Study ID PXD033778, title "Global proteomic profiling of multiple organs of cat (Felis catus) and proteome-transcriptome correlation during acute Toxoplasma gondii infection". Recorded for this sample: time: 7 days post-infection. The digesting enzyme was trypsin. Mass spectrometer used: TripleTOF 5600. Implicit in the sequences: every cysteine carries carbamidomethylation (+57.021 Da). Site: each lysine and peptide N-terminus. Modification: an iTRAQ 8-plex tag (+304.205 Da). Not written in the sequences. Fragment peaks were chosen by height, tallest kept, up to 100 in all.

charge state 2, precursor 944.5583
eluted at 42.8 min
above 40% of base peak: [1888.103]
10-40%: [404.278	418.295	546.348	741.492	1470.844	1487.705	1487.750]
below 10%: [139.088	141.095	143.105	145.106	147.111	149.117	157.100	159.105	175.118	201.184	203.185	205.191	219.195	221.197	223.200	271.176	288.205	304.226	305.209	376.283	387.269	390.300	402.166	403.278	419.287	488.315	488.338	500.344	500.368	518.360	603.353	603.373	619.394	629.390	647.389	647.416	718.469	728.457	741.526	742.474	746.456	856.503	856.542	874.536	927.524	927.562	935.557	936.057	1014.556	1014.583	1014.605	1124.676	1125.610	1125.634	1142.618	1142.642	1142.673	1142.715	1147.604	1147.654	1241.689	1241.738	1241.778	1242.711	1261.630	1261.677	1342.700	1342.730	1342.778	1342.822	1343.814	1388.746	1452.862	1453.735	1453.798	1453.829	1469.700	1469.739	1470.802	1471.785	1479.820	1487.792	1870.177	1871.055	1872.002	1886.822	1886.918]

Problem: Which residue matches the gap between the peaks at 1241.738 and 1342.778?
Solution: A difference of 101.040 is observed; it matches threonine (T), residue mass 101.048.

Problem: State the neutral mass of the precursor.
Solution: 1887.102 Da, i.e. (m/z − 1.00728) × 2.

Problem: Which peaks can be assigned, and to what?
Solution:
y1 +R: 175.118
y2 +L: 288.205
y3 +V: 387.269
y6 +QIL: 741.492
y7 +D: 856.542
y8 +A: 927.562
y9 +S: 1014.605
y10 +Q: 1142.642
y11 +V: 1241.738
y12 +T: 1342.778
y13 +Q: 1470.844
b1 +L: 418.295
b2 +Q: 546.348
b3 +T: 647.416
b5 +VQ: 874.536
b8 +SAD: 1147.604
b10 +QI: 1388.746
y2-NH3: 271.176
y10-NH3: 1125.634
y13-NH3: 1453.798
b3-H2O: 629.390
b4-H2O: 728.457
b5-H2O: 856.503
b7-H2O: 1014.583
a1: 390.300
a2: 518.360
precursor-H2O++: 935.557
precursor-NH3++: 936.057

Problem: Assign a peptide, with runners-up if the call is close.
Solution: LQTVQSADQILVLR
Reliability: confident